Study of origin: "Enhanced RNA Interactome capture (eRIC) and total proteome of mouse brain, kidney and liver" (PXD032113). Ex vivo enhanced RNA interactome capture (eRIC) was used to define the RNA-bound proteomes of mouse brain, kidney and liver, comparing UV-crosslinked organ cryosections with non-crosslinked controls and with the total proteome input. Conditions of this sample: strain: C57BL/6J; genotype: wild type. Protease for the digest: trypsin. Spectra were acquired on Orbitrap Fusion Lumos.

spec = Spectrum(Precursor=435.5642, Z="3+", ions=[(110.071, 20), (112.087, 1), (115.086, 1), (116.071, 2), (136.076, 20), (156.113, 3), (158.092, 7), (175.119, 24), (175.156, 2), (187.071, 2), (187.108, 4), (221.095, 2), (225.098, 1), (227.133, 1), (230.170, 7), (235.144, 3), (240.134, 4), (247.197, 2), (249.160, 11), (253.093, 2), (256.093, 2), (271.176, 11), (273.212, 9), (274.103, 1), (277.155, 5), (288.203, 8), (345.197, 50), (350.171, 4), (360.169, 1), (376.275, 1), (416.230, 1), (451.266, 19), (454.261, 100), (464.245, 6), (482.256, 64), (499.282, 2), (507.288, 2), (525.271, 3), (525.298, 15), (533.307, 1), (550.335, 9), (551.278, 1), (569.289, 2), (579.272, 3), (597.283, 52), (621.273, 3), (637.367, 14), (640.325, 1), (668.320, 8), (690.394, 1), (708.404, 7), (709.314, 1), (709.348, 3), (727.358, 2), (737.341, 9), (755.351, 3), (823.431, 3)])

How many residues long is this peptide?
Residues: 9.

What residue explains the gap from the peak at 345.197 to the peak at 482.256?
The spacing of 137.059 matches histidine (H), whose residue mass is 137.059.

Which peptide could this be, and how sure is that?
(+229.16)-DHDASVYLR
Est. probability: 0.99

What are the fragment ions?
110.071 [immonium H], 112.087 [immonium R-NH3], 136.076 [immonium Y], 158.092 [y1-NH3], 175.119 [y1], 187.071 [int. DA], 187.108 [int. SV], 225.098 [int. HD-CO], 230.170 [intact tag], 249.160 [int. YL-CO], 253.093 [int. HD], 256.093 [int. DAS-H2O], 271.176 [y2-NH3], 274.103 [int. DAS], 277.155 [int. YL], 288.203 [y2], 345.197 [b1], 350.171 [int. SVY], 451.266 [y3], 454.261 [a2], 464.245 [b2-H2O], 482.256 [b2], 533.307 [y4-NH3], 550.335 [y4], 569.289 [a3], 579.272 [b3-H2O], 597.283 [b3], 637.367 [y5], 640.325 [a4], 668.320 [b4], 690.394 [y6-H2O], 708.404 [y6], 727.358 [a5], 737.341 [b5-H2O], 755.351 [b5], 823.431 [y7]

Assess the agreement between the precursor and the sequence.
The m/z calculates to 435.5647, so the error is -1.2 ppm.

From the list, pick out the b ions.
b1, b2, b3, b4 and b5.

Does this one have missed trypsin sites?
No missed sites.

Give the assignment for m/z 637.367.
Ion: y5. m/z: 637.367. Corresponds to the last 5 residues (SVYLR), charge 1+.